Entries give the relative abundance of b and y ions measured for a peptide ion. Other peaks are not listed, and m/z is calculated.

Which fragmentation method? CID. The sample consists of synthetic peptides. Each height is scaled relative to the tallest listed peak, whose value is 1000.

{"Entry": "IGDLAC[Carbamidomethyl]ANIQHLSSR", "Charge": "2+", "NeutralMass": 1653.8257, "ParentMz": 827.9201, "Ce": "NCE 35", "mz": [727.385,1185.579,599.326,685.354,1025.549,954.512,1256.616,840.469,349.183,1306.657,628.812,462.267,1193.573,771.378,593.293,928.456,742.867,286.140,1056.514,815.372,1393.689,470.261,701.329,630.292,262.151,513.278,1480.721,399.224,740.864,697.348,420.738,597.290], "rel": [1000,930,890,760,720,670,380,370,360,360,350,340,290,260,200,200,170,140,130,120,100,90,80,70,60,50,40,30,30,20,10,10], "assignment": ["y6","y10","y5","y12++","y9","y8","y11","y7","y3","b12","y11++","y4","b11","y14++","y10++","b9","y13++","b3","b10","b8","b13","b5","b7","b6","y2","y9++","b14","b4","b14++","b13++","y7++","b11++"]}

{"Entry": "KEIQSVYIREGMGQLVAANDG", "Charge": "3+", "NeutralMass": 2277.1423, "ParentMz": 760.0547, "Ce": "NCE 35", "mz": [916.490,952.009,987.527,866.956,685.388,1044.549,810.414,447.183,717.874,659.336,715.856,305.109,546.252,559.322,376.146,623.843,652.354,746.385,844.416,1032.478,586.320,797.388,954.468,961.535,1011.010,1075.531,424.729,481.271,499.287,848.451,890.438,1161.521], "rel": [1000,380,320,200,150,130,110,100,70,50,50,40,40,40,30,30,30,30,30,30,20,20,20,20,20,20,10,10,10,10,10,10], "assignment": ["b16++","b17++","b18++","b15++","b6","b19++","b14++","y5","b12++","y7","y14++","y3","y6","b9++","y4","b10++","b11++","b13++","y9","y11","b5","y15++","y18++","b8","y19++","y20++","b7++","b8++","b4","b7","y17++","y12"]}

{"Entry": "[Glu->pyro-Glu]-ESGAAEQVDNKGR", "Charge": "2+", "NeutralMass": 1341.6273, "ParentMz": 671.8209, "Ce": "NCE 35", "mz": [589.305,474.278,816.432,688.374,327.130,398.167,945.475,508.760,527.210,754.337,572.789,1016.512,232.140,655.268,473.241,360.235,408.720,544.278,1168.523,256.093,199.071,869.364,344.690,556.254,616.305,983.406], "rel": [1000,980,870,740,670,520,470,440,350,290,280,170,150,150,130,110,110,90,40,30,20,20,10,10,10,10], "assignment": ["y5","y4","y7","y6","b4","b5","y8","y9++","b6","b8","y11++","y9","y2","b7","y8++","y3","y7++","y10++","b12","b3","b2","b9","y6++","b11++","y12++","b10"]}

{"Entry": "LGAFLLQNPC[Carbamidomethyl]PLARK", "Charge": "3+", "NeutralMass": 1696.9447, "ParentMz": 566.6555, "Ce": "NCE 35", "mz": [598.832,655.374,728.908,764.427,792.938,542.290,502.302,478.261,389.218,615.386,242.150,584.388,421.239,743.445,374.251,171.113,244.171,744.419,776.427,841.471,857.488,292.698,487.335], "rel": [1000,980,900,770,720,400,190,160,140,100,80,70,60,60,50,40,40,30,30,20,20,10,10], "assignment": ["y10++","y11++","y12++","y13++","y14++","y9++","b5","y8++","b4","b6","b3","y5","y7++","b7","y3","b2","y4++","y6","b14++","y7","b8","y5++","y4"]}

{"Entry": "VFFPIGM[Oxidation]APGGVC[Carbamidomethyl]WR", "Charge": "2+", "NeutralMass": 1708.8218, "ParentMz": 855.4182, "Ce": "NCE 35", "mz": [732.350,658.816,831.393,879.443,1316.624,1106.487,521.229,902.430,808.406,1189.607,1049.466,491.265,604.349,734.340,394.213,661.371,1535.717,361.198,525.236,620.297,1090.539,1219.571,247.144,1033.518,1349.638,1463.692,553.747,610.289,677.319], "rel": [1000,950,485,252,252,222,151,141,111,111,71,61,61,51,40,40,40,30,30,30,30,30,20,20,20,20,10,10,10], "assignment": ["y13++","y12++","y7","b8","y12","y10","y3","y8","b7","b12","y9","b4","b5","y6","b3","b6","b14","y2","y9++","y4","b11","y11","b2","b10","b13","y13","y10++","y11++","y5"]}

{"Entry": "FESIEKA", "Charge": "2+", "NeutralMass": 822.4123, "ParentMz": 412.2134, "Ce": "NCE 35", "mz": [547.309,277.118,367.690,460.277,347.193,364.150,676.351,606.277,218.150,477.234,734.372,230.642], "rel": [1000,530,70,60,50,50,50,40,30,20,20,10], "assignment": ["y5","b2","b6++","y4","y3","b3","y6","b5","y2","b4","b6","y4++"]}

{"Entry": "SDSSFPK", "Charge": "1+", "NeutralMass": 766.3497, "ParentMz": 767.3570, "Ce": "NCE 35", "mz": [565.298,244.166,391.234,478.266,524.199,290.098,621.251,680.325], "rel": [1000,350,110,100,70,20,20,10], "assignment": ["y5","y2","y3","y4","b5","b3","b6","y6"]}

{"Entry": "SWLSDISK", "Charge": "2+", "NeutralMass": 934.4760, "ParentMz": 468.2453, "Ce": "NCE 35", "mz": [662.372,274.119,549.288,275.148,387.203,424.729,347.229,462.256,789.378], "rel": [1000,570,270,90,90,30,20,20,10], "assignment": ["y6","b2","y5","y5++","b3","y7++","y3","y4","b7"]}

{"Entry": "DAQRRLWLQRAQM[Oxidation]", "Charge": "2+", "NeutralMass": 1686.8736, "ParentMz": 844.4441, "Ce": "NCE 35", "mz": [786.931,761.921,762.393,662.373,687.383,740.416,751.412,697.892,1217.657,471.231,1061.556,609.332,627.332,948.472,1167.638,584.323,649.309,1039.580], "rel": [1000,433,269,90,75,75,75,60,60,45,45,30,30,30,30,15,15,15], "assignment": ["y12++","b12++","y6","b10++","y10++","b6","y11++","b11++","y9","b4","y8","y9++","b5","y7","b9","b9++","y5","b8"]}

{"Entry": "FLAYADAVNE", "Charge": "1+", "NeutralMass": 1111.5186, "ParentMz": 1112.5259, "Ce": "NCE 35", "mz": [851.430,752.361,965.457,681.324,852.373,781.336,566.297,618.273,547.236,495.260,332.197], "rel": [1000,290,290,140,130,110,60,50,30,20,10], "assignment": ["b8","b7","y9","b6","y8","y7","b5","y6","y5","b4","b3"]}

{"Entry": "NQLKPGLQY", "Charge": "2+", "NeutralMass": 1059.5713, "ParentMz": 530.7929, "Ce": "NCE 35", "mz": [818.477,440.256,577.298,243.109,356.193,705.393,484.288,751.446,182.081,879.505,423.224,310.140,473.771,242.648,638.362,409.742], "rel": [1000,870,730,600,560,490,200,180,120,110,100,90,70,30,30,20], "assignment": ["y7","b8++","y5","b2","b3","y6","b4","b7","y1","b8","y3","y2","y8++","b4++","b6","y7++"]}

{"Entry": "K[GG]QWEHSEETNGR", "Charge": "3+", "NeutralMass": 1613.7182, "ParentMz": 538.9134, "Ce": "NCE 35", "mz": [520.233,622.768,455.712,465.207,576.274,447.231,792.348,412.196,686.326,705.316,371.204,584.755,529.729,557.283,346.183,692.300,823.385,353.162,396.678,635.278,343.666,929.407], "rel": [1000,300,170,170,160,150,150,130,100,100,80,70,50,40,30,30,30,20,20,20,10,10], "assignment": ["b7++","y10++","b6++","y8++","y5","y4","y7","b5++","b4","y6","b2","b8++","y9++","b3","y3","b10++","b5","y6++","y7++","b9++","b4++","y8"]}

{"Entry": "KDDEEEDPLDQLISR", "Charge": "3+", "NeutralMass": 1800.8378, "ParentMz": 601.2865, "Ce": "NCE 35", "mz": [714.312,375.235,770.854,471.274,657.830,731.405,488.199,593.741,861.311,262.151,616.378,536.227,814.370,479.685,617.241,1071.448,746.284,366.206,528.788,958.364,309.124,844.489,941.541,1186.475,175.119,244.129,431.159], "rel": [1000,670,420,350,310,310,240,230,230,220,200,150,150,130,120,80,70,60,60,40,30,30,30,30,20,20,10], "assignment": ["b12++","y3","b13++","y8++","y11++","y6","b4","b10++","b7","y2","y5","b9++","b14++","b8++","b5","b9","b6","y6++","y9++","b8","b5++","y7","y8","b10","y1","b2","b7++"]}